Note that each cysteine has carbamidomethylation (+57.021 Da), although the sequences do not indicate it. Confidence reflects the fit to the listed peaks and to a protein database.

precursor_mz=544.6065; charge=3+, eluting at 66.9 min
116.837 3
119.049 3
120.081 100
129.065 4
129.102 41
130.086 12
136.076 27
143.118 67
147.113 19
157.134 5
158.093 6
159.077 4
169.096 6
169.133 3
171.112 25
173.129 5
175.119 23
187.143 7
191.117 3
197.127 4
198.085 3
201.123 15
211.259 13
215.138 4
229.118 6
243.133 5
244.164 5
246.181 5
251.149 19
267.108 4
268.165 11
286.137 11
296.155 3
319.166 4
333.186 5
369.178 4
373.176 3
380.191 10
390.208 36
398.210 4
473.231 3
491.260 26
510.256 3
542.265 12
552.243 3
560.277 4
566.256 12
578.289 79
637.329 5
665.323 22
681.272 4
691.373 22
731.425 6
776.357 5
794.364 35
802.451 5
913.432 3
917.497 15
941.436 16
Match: LHEEGVEFLSTGGTR, 0.99
Calculated mass: 1630.7951 Da
Precursor error: +1.6 ppm
Matched intensity: 58%
Bond coverage: 11 of 14
Precursor neutral mass: 1630.798 Da
Order taken from the database: L1-H2, E4-G5, G13-T14
Identified fragments: y1 +R at 175.12, y3 +GT at 333.19, y4 +G at 390.21, y5 +T at 491.26, y6 +S at 578.29, y7 +L at 691.37, b2 +LH at 251.15, b3 +E at 380.19, b5 +EG at 566.26, b6 +V at 665.32, b7 +E at 794.36, b8 +F at 941.44, y1-NH3 at 158.09, y4-NH3 at 373.18, y6-H2O at 560.28, b7-H2O at 776.36, a6 at 637.33, TG internal at 159.08, LS-CO internal at 173.13, LS internal at 201.12, VE internal at 229.12, HE internal at 267.11, EGV internal at 286.14, imm F at 120.08

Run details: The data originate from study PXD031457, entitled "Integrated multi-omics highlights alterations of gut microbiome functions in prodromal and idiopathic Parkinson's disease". Experimental condition: organism: human gut metagenome; material: feces. The digestion used trypsin. Measured on Q Exactive HF.